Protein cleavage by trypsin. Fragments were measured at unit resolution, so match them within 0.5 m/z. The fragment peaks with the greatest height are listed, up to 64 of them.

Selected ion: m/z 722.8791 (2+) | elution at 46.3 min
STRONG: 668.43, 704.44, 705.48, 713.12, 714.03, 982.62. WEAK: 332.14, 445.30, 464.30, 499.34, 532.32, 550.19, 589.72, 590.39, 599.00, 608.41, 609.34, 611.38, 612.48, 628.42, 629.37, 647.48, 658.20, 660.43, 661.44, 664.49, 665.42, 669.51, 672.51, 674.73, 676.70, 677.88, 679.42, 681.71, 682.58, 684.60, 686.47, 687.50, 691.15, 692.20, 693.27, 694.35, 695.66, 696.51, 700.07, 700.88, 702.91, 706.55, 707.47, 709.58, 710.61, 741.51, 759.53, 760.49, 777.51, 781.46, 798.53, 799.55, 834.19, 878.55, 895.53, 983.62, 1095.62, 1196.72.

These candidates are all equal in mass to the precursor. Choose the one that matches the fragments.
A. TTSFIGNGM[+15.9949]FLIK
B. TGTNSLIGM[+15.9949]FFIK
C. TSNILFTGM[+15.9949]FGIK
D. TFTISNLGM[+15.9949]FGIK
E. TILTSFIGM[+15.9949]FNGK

D
The b and y ion matches total 3 for A, 3 for B, 8 for C, 14 for D and 3 for E.

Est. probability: 99%
Annotated peaks:
* 332.14 = b3-H2O
* 445.30 = b4-H2O
* 464.30 = y4
* 532.32 = b5-H2O
* 599.00 = y11++
* 611.38 = y5
* 664.49 = b6
* 668.43 = y6
* 669.51 = y6 isotope
* 672.51 = y12++
* 714.03 = p-H2O++
* 759.53 = b7-H2O
* 760.49 = b7-NH3
* 777.51 = b7
* 781.46 = y7
* 878.55 = y8-NH3
* 895.53 = y8
* 982.62 = y9
* 983.62 = y9 isotope
* 1095.62 = y10
* 1196.72 = y11